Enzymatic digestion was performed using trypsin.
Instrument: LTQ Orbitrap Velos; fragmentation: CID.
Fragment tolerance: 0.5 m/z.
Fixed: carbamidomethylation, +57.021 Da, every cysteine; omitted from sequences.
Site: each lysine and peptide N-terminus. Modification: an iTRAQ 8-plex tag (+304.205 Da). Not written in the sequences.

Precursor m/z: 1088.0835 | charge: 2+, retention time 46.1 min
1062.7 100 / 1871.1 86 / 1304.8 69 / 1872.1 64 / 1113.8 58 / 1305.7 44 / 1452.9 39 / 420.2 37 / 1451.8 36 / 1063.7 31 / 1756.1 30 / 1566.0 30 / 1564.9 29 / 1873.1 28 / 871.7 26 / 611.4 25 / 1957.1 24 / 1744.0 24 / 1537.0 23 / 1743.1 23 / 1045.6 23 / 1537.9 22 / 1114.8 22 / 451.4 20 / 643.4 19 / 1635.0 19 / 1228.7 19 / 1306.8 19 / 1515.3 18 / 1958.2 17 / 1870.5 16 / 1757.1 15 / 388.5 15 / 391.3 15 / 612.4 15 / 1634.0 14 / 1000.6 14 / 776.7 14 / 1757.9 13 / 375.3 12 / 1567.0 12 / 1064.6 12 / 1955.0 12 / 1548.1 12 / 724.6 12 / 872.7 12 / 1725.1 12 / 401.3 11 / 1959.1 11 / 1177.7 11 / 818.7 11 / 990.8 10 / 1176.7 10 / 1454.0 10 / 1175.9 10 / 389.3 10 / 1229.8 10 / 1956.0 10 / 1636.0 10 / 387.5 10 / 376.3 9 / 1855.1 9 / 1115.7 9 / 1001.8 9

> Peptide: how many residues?
12 residues long.

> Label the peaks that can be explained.
y1 +K	451.4
y2 +C	611.4
y3 +I	724.6
y4 +F	871.7
y5 +E	1000.6
y6 +I	1113.8
y7 +D	1228.7
y11	1756.1
b1 +D	420.2
b4 +IER	818.7
b6 +ED	1062.7
b8 +IE	1304.8
b9 +F	1451.8
b10 +I	1564.9
b11 +C	1725.1
b6-NH3	1045.6
y4+i	872.7
y5+i	1001.8
b6+i	1063.7
y6+i	1114.8
y7+i	1229.8
b8+i	1305.7
b9+i	1452.9
b10+i	1566.0
y11+i	1757.1

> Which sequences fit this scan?
- DIEREDIEFICK	0.99

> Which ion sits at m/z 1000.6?
At m/z 1000.6 the ion is y5, which denotes the last 5 residues (EFICK), charge 1+.